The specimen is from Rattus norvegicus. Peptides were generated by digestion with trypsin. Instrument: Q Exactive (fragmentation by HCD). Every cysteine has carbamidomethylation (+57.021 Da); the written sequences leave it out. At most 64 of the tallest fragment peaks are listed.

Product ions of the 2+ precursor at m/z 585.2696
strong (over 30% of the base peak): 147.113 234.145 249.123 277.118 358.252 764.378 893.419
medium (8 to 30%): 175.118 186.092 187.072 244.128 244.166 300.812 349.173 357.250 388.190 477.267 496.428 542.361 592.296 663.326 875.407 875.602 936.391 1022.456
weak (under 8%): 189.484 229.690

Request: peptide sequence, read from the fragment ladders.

With a charge of 2+, the precursor at m/z 585.2696 amounts to 1168.525 Da as a neutral molecule.

In the y series, reading runs from the C-terminus and begins at water plus a proton (19.018):
y1 147.113: +128.095 = K
y2 234.145: +87.032 = S
y3 349.173: +115.028 = D
y4 477.267: +128.094 = K
y5 592.296: +115.029 = D
y6 663.326: +71.030 = A
y7 764.378: +101.052 = T
y8 893.419: +129.041 = E
y9 1022.456: +129.037 = E
From the final y ion to the whole peptide (MH+): 147.08 = F

The b series is read from the N-terminus and starts from a proton (1.007):
b2 277.118: +276.111 = a mass that would fit E + F
b(n) 936.391: +659.273 = a gap that this step does not resolve
Remainder from the last b ion to MH+ minus water: 215.13 = a mass that would fit K + S

The matched sequence, FEETADKDSK, has a theoretical mass of 1168.525 Da.

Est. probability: 99%
Peak identities: 147.11 [y1]; 187.07 [int AD]; 234.15 [y2]; 244.13 [int DK]; 249.12 [a2]; 277.12 [b2]; 349.17 [y3]; 477.27 [y4]; 592.30 [y5]; 663.33 [y6]; 764.38 [y7]; 875.41 [y8-H2O]; 893.42 [y8]; 936.39 [b8]; 1022.46 [y9]